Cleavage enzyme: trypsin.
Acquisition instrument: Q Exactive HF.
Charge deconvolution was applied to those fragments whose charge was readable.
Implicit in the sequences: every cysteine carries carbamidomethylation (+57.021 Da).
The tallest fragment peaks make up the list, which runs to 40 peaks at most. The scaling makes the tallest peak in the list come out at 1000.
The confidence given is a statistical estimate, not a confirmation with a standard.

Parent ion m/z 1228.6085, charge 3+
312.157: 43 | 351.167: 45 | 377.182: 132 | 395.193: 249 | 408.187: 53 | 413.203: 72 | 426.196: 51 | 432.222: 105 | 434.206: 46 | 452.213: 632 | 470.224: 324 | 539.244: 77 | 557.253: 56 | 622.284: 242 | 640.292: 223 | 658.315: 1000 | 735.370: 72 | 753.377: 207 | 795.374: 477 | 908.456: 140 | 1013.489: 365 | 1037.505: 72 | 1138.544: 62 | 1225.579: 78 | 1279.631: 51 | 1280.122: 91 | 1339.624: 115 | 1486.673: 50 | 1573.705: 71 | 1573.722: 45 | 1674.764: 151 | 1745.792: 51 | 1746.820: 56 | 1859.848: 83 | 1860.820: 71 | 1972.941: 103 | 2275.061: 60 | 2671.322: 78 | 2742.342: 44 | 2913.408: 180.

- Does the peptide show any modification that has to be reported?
  Yes. Modification(s): cyclisation to pyroglutamate on the N-terminus.

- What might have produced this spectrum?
  [-17.0265]-QVTTGSTLGNAIGNITSLLNATSFNSTEIHPEGEAR
Match confidence: 0.99

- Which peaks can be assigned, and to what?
  658.32 b7; 452.21 b5-H2O; 795.37 y7; 1013.49 b11; 470.22 b5; 395.19 b4-H2O; 640.29 b7-H2O; 753.38 b8-H2O; 2913.41 y28; 1674.76 y15; 908.46 y8; 1339.62 y12; 432.22 y4; 1972.94 y18; 1280.12 y24++ isotope; 1859.85 y17; 1225.58 y11; 2671.32 y25; 539.24 b6-H2O; 1037.51 y9; 413.20 b4; 1138.54 y10; 1746.82 b35-NH3++; 557.25 b6; 1745.79 y16; 1279.63 y24++; 1486.67 y13; 1573.72 y14; 2742.34 y26; 312.16 b3

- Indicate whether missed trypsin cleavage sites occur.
  None present.

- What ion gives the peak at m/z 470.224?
  m/z 470.224 is assigned as b5, that is, the first 5 residues (QVTTG), charge 1+.